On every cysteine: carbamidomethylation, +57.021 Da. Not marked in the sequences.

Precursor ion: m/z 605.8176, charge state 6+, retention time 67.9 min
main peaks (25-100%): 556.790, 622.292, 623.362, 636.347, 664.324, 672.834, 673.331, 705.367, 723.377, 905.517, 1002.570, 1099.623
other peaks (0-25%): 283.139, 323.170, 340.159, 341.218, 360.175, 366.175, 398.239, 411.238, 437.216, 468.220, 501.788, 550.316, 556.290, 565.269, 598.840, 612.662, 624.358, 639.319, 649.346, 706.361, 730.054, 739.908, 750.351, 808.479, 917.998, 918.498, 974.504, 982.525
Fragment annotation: y3 +PPK (341.22) | y4 +G (398.24) | y9 (905.52) | y10 +P (1002.57) | y10^2 (501.79) | y11 +P (1099.62) | y11^2 (550.32) | y12^2 +P (598.84) | y15^2 +PQG (739.91) | y19^2 (918.00) | y22^3 +PQQ (730.05) | b4 (411.24) | b6 +PQ (636.35) | b7 +S (723.38) | b10 +PPG (974.50) | b14^2 (672.83) | b7-H2O (705.37) | b14-NH3^2 (664.32) | PQG internal (283.14) | PPQ internal (323.17) | PGNA internal (340.16) | PPGN internal (366.18) | PPGNA internal (437.22) | PGNAQ internal (468.22) | PPGNAQ internal (565.27) | b14^2 iso1 (673.33) | y19^2 iso1 (918.50)
Plausible peptides:
* KPQGPQSPPGNAQGPPQQGGNKPQGPPPPGKPQGPPK picked at isotope +1 (50%)
* KPQGPQSPPGNAQGPPQQ[+0.9840]GGNKPQGPPPPGKPQGPPK (15%)
* KPQGPQSPPGNAQGPPQQGGN[+0.9840]KPQGPPPPGKPQGPPK (10%)
* other (25%)
Precursor neutral mass: 3628.862 Da (M+1 peak)

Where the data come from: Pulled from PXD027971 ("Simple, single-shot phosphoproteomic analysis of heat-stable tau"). The study covers Macaca mulatta and Rattus norvegicus. Sample details: material: dorsolateral prefrontal cortex; time: 19.5 years of age; age group: aged, low tau phosphorylation; extract: heat-stable fraction, TiO2 phosphopeptide enrichment. Enzyme used for proteolysis: trypsin. Acquisition instrument: Q Exactive.